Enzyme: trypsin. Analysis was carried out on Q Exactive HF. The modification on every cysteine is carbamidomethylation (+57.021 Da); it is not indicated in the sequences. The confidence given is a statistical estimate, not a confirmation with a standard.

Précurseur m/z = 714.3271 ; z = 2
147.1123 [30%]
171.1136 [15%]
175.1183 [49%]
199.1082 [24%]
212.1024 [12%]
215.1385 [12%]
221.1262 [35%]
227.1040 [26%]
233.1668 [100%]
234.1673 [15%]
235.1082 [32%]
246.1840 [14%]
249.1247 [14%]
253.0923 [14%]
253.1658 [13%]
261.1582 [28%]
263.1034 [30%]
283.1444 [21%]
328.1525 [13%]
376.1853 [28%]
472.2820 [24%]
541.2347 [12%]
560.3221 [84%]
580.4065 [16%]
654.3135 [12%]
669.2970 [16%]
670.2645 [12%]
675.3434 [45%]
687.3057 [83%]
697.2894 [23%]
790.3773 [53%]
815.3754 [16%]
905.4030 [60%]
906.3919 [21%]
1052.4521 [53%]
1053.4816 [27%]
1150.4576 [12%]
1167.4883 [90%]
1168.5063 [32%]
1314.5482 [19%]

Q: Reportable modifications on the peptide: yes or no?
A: None.

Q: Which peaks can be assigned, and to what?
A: 175.1183 (y1 +R), 560.3221 (y5), 675.3434 (y6 +D), 790.3773 (y7 +D), 905.4030 (y8 +D), 1052.4521 (y9 +F), 1167.4883 (y10 +D), 1314.5482 (y11 +F), 261.1582 (b2 +IF), 376.1853 (b3 +D), 1150.4576 (y10-NH3), 233.1668 (a2), 215.1385 (TL internal), 235.1082 (FD-CO internal), 263.1034 (FD internal), 234.1673 (a2 M+1)

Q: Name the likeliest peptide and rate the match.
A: IFDFDDDGTLNR
Match probability: 99%